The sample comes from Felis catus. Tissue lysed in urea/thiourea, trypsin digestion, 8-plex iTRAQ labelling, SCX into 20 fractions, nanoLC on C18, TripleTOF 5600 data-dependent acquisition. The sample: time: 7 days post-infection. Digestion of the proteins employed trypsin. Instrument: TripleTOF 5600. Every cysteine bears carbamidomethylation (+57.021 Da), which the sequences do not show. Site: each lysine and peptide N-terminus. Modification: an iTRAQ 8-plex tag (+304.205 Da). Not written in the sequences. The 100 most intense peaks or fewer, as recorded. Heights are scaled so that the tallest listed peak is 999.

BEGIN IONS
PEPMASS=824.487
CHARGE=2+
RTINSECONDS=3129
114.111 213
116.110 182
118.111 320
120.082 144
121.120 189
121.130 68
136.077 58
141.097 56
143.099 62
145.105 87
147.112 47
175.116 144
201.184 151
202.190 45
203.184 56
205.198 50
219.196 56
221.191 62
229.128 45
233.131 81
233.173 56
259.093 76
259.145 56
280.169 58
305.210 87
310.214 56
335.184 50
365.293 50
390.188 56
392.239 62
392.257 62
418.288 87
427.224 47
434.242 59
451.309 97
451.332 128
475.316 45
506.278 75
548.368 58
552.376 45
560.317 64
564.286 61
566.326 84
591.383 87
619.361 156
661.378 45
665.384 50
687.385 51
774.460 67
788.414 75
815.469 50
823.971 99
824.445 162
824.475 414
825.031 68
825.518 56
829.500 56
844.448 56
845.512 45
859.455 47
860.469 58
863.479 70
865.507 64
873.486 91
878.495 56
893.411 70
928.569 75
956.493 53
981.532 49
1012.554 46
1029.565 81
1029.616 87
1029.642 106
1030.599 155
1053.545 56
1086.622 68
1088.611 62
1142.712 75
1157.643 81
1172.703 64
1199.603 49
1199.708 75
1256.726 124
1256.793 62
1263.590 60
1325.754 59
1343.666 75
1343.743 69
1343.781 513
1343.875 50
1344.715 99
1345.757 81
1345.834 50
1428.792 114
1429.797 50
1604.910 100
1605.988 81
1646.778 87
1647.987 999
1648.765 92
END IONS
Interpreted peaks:
* 118.111 = reporter
* 114.111 = reporter
* 121.120 = reporter
* 116.110 = reporter
* 619.361 = b4
* 175.116 = y1
* 1256.726 = y12
* 305.210 = intact tag
* 1029.616 = y9
* 1199.708 = y11
* 506.278 = b3
* 928.569 = b7
* 1142.712 = y10
* 392.239 = b1
* 829.500 = b6
* 259.145 = y2-NH3
* 815.469 = prec-H2O²⁺
Top candidate: SGGLPLVLSMLTR
Certainty: 90%
Other candidates: -
Mods: only the fixed ones | Monoisotopic mass: 1646.9696 Da | Intensity explained: 21% | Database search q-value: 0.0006 | Neutral mass: 1646.959 Da | Stretches of unproven order: P5-L6, L8-T12